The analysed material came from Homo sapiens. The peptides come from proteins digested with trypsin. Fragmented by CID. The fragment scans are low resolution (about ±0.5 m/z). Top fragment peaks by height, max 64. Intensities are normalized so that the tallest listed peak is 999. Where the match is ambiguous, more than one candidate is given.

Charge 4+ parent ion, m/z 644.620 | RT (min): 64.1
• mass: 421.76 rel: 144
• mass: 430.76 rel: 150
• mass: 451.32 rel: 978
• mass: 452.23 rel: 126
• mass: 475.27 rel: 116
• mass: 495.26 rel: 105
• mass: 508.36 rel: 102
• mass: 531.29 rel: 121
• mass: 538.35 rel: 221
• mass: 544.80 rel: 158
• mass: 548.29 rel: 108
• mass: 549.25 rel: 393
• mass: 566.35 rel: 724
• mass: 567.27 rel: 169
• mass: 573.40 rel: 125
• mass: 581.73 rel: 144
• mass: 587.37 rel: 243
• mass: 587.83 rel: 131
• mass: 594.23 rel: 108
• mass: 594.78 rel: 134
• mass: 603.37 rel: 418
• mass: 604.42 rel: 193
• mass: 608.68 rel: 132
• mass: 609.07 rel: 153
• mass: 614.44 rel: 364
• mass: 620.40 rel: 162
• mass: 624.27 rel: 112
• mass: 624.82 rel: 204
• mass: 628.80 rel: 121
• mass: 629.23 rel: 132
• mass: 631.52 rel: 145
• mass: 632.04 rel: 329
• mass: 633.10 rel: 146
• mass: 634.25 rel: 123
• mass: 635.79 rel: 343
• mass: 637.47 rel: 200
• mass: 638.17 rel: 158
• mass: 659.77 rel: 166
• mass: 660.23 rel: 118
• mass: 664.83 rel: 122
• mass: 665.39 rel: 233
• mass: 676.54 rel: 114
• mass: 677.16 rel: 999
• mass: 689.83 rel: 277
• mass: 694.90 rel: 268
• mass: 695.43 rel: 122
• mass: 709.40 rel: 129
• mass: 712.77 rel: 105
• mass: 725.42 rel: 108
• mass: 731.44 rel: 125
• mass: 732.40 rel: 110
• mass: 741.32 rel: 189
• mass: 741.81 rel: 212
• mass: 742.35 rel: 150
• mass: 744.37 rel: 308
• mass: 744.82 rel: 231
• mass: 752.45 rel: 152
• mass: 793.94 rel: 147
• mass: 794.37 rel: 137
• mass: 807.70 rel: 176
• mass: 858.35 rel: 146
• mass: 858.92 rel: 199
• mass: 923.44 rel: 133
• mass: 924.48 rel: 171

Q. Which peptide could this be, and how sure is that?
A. GLQK(tmtpro)EEVVLLTHGDSVDK(tmtpro)
Conf.: firm
Also possible: none

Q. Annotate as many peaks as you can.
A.
y1+ 451.32
y1+ 13C 452.23
y2+ 566.35
y2+ 13C 567.27
y3+ 665.39
y10++ 694.90
b4+ 731.44
y11++ 744.37
y4+ 752.45
y12++ 793.94
y6+ 924.48

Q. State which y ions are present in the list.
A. y1, y2, y3, y4, y6, y10, y11 and y12.

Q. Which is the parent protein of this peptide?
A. GMP synthase [glutamine-hydrolyzing] (GMPS, P49915), residues 142 to 159.